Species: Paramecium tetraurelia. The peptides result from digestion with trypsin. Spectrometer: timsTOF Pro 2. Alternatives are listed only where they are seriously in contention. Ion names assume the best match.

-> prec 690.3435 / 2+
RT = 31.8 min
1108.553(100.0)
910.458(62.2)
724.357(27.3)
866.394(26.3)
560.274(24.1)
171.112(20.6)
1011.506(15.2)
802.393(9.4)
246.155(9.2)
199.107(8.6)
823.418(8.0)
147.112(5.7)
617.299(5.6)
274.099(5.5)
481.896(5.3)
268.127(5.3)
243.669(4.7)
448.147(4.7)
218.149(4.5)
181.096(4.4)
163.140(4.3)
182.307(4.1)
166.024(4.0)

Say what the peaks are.
147.112 = y1, 218.149 = y2, 724.357 = y6, 823.418 = y7, 910.458 = y8, 1011.506 = y9, 1108.553 = y10, 171.112 = int. PT-CO, 181.096 = int. PT-H2O, 199.107 = int. PT

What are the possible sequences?
GDVPTSVTNQYAK
Estimated confidence: secure
Other candidates: nothing close

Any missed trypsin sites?
Count: 0.